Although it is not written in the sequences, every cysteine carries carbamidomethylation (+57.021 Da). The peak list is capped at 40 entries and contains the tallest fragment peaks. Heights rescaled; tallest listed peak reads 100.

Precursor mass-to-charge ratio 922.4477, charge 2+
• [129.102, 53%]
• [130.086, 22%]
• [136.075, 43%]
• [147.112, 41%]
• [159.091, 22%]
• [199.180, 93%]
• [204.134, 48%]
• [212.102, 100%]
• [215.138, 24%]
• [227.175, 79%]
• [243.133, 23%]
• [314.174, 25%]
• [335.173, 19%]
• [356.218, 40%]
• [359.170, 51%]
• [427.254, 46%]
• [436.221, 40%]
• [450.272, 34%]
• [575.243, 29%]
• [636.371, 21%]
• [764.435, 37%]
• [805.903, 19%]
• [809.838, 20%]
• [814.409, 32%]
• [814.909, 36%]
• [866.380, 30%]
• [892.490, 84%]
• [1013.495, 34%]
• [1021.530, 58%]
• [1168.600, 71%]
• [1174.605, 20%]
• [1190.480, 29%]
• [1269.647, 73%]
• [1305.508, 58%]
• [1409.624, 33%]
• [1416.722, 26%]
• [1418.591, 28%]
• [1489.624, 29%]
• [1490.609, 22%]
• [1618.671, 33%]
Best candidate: TDPNFTFEGAGASVFGVK
Confidence: confident, 99%
Mass error: +1.1 ppm
Cleavages seen: 10 of 17
Species: Nasonia vitripennis
Order not shown by the fragments: T1-D2, P3-N4, G9-A10, G11-A12, S13-V14, F15-V17
Fragment annotation:
y1-H2O	129.102
y1-NH3	130.086
y1	147.112
int PNF	359.170
y4	450.272
b5	575.243
y6	636.371
y8	764.435
y16-NH3++	805.903
y16++	814.409
y16++ iso1	814.909
y10	892.490
y11	1021.530
y12	1168.600
y13	1269.647
y14	1416.722

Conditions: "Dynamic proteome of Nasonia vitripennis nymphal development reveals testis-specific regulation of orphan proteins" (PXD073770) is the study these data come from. Species of origin: Nasonia vitripennis. The peptides result from digestion with trypsin. The experiment used Q Exactive HF as its mass spectrometer.